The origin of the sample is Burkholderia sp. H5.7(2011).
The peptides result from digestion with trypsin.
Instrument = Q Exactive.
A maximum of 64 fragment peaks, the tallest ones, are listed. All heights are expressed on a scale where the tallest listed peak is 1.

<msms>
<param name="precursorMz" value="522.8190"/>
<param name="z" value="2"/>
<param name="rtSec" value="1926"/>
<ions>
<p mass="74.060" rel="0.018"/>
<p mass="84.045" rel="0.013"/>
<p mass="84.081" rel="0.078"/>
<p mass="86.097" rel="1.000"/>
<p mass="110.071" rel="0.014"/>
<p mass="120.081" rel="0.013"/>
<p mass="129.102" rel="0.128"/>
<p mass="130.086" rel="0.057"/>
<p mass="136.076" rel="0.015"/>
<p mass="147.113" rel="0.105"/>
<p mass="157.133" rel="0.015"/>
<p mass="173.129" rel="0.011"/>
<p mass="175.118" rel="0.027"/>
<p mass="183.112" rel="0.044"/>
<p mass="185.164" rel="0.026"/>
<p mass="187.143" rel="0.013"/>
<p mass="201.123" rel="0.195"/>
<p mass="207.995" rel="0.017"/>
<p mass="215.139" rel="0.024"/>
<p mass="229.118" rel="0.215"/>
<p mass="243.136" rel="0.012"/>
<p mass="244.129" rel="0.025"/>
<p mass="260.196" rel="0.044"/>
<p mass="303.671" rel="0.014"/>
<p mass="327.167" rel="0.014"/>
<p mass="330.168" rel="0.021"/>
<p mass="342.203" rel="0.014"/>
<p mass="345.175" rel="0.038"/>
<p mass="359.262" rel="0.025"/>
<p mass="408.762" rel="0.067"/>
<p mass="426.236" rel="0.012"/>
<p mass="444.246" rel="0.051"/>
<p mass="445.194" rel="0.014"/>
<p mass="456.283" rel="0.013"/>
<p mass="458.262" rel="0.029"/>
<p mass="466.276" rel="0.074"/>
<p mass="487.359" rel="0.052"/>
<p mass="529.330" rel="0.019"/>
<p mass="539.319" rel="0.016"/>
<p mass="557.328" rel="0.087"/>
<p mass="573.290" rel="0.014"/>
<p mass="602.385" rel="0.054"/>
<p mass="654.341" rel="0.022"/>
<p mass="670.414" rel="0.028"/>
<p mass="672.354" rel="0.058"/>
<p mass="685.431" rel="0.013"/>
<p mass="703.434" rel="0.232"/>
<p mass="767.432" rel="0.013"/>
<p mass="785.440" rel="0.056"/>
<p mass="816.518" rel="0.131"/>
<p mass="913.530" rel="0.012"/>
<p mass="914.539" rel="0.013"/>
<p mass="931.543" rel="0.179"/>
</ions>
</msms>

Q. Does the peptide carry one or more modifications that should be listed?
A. Modifications to report: none.

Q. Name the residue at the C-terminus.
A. K, lysine.

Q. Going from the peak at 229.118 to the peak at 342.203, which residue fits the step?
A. Measured gap 113.085 versus residue mass 113.084: a match to leucine or isoleucine (L/I).

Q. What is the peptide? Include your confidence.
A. {"IDITDKVLK": "very strong, 99%"}

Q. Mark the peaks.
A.
- y1, 147.113
- y2, 260.196
- y3, 359.262
- y4, 487.359
- y5, 602.385
- y6, 703.434
- y7, 816.518
- y7^2+, 408.762
- y8, 931.543
- y8^2+, 466.276
- b2, 229.118
- b3, 342.203
- b7, 785.440
- y1-H2O, 129.102
- y1-NH3, 130.086
- y8-H2O, 913.530
- b7-H2O, 767.432
- a2, 201.123
- int IT-CO, 187.143
- int IT, 215.139
- int DK, 244.129
- int TDK-H2O, 327.167
- int DIT, 330.168
- int TDK, 345.175
- int TDKV, 444.246
- int DITD, 445.194
- int DKVL, 456.283
- int ITDK, 458.262
- T immonium, 74.060
- K-NH3 immonium, 84.081
- L/I immonium, 86.097
- y8-H2O iso1, 914.539

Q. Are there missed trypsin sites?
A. 1, after K6.